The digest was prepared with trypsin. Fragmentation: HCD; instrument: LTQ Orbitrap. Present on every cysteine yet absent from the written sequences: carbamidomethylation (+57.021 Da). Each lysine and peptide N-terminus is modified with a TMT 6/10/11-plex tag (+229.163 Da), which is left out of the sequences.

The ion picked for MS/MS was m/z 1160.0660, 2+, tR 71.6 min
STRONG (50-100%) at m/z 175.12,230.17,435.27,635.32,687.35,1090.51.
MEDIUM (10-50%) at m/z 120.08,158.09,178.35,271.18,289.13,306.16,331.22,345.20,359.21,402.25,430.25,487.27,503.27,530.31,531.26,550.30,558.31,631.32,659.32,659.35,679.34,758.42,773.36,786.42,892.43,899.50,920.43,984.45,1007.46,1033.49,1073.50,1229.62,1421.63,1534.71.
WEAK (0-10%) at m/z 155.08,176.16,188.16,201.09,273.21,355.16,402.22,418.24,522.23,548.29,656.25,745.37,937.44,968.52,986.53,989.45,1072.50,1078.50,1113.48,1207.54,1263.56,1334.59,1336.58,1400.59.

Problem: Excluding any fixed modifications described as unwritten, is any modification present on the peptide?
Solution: Modifications to report: none.

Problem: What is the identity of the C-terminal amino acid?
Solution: Arginine (R)

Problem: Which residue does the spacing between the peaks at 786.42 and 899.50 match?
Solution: A residue mass of 113.08, that of leucine or isoleucine (L/I), matches the observed gap of 113.08.

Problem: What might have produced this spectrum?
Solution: EAGAEVLSAGDGPGAEEDFLR
Reliability: secure

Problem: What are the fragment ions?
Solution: [(120.08, "imm F"), (155.08, "internal GP"), (158.09, "y1-NH3"), (175.12, "y1"), (201.09, "internal AE"), (230.17, "cleaved tag"), (271.18, "y2-NH3"), (331.22, "a1"), (355.16, "internal PGAE"), (359.21, "b1"), (402.25, "a2"), (418.24, "y3-NH3"), (430.25, "b2"), (435.27, "y3"), (487.27, "b3"), (530.31, "a4"), (550.30, "y4"), (558.31, "b4"), (659.35, "a5"), (679.34, "y5"), (687.35, "b5"), (758.42, "a6"), (786.42, "b6"), (899.50, "b7"), (968.52, "b8-H2O"), (986.53, "b8"), (1033.49, "y9"), (1072.50, "y10-H2O"), (1073.50, "y10-NH3"), (1090.51, "y10"), (1229.62, "b11")]

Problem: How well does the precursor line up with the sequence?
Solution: By calculation the m/z is 1160.0687, which means an error of -2.4 ppm.

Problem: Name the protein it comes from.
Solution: Protein FAM98C (FAM98C, Q17RN3, Homo sapiens), residues 61 to 81.

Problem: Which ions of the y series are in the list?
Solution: y1, y3, y4, y5, y9 and y10.